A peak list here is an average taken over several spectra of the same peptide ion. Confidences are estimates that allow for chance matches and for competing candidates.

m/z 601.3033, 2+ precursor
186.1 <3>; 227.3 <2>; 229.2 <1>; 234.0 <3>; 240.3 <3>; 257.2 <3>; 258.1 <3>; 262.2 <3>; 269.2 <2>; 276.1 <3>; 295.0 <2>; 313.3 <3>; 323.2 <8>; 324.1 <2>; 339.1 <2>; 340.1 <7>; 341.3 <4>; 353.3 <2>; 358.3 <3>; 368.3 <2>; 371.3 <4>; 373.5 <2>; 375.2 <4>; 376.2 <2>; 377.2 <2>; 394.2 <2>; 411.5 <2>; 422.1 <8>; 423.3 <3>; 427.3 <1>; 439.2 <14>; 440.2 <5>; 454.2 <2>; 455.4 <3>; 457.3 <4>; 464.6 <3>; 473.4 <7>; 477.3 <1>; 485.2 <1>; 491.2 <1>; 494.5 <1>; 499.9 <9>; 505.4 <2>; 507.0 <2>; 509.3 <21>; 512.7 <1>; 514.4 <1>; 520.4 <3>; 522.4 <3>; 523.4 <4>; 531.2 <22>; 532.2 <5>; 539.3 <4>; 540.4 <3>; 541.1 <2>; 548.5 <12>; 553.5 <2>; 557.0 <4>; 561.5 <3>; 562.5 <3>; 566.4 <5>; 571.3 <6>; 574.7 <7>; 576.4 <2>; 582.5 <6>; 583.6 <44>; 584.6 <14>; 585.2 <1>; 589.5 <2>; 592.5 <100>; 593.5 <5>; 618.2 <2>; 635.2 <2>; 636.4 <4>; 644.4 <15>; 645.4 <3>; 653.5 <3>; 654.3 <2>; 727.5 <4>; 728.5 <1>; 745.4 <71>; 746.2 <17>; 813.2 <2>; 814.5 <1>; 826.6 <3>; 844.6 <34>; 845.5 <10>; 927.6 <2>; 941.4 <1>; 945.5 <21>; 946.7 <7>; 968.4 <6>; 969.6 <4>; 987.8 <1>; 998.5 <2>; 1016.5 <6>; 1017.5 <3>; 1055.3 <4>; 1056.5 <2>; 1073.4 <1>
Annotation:
y3+: 371.3
y4+: 531.2
y5+: 644.4
y6+: 745.4
y7+: 844.6
y8+: 945.5
y9+: 1016.5
b2+: 186.1
b3+: 257.2
b4+: 358.3
b5+: 457.3
b9+: 968.4
y3-H2O+: 353.3
y9-H2O++: 499.9
b4-H2O+: 340.1
b5-H2O+: 439.2
p-H2O++: 592.5
y4+ isotope: 532.2
y5+ isotope: 645.4
y7+ isotope: 845.5
b9+ isotope: 969.6
y9+ isotope: 1017.5
Best match: ANATVTLC(cam)HSK
How sure: 99%
Close rivals: none
Formula: C49H84N16O17S
Share of listed intensity explained: 52%
Cleavages seen: 8 of 10
Residues the ladder does not order: A1-N2, S10-K11

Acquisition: This sample is of Schizosaccharomyces pombe origin. How were the ions fragmented? By CID. Expect fragment mass errors of up to 0.5 m/z.